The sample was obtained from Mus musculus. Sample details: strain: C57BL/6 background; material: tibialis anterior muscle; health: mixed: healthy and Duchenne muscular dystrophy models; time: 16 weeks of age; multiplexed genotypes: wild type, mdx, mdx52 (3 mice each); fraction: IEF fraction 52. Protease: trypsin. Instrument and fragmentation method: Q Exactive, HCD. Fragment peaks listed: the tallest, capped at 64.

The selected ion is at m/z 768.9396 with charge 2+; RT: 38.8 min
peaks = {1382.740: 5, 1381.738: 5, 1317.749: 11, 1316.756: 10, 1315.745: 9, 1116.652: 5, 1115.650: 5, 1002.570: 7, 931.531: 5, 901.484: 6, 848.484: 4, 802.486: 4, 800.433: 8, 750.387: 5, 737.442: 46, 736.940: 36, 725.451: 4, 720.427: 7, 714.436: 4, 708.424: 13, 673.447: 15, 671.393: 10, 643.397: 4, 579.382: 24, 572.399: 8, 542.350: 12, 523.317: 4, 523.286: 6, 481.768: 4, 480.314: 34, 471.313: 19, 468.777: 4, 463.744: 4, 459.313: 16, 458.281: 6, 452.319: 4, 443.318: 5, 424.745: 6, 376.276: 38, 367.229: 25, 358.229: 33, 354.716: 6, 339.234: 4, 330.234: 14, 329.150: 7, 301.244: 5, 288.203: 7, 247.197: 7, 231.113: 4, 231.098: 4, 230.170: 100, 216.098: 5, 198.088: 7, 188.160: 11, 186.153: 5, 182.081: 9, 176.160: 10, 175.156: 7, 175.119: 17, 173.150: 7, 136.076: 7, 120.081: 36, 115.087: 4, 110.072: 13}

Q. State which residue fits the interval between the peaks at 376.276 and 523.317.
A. gap=147.041; residue=methionine (M) with oxidation; residue mass=147.035

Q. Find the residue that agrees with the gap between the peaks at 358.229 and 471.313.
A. The gap equals 113.084 and corresponds to leucine or isoleucine (L/I), which has a residue mass of 113.084.

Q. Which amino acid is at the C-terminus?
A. Residue: lysine (K).

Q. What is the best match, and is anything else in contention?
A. (tmt)-QLAEETLM(ox)K(tmt)
Assignment confidence: almost certain, 99%

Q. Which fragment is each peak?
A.
376.28	y1
523.32	y2
737.44	y4
358.23	b1
471.31	b2
542.35	b3
671.39	b4
800.43	b5
901.48	b6
459.31	y2-CH4SO
572.40	y3-CH4SO
673.45	y4-CH4SO
802.49	y5-CH4SO
424.75	y5-H2O++
931.53	y6-CH4SO
1002.57	y7-CH4SO
1115.65	y8-CH4SO
330.23	a1
443.32	a2
643.40	a4
736.94	precursor-CH4SO++
230.17	whole tag
1116.65	y8-CH4SO isotope

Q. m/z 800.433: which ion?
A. m/z 800.433, ion b5, the first 5 residues (QLAEE), charge 1+.

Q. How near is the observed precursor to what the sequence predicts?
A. Using the theoretical m/z of 768.9390, one obtains an error of +0.8 ppm.

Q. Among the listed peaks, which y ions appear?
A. y1, y2 and y4.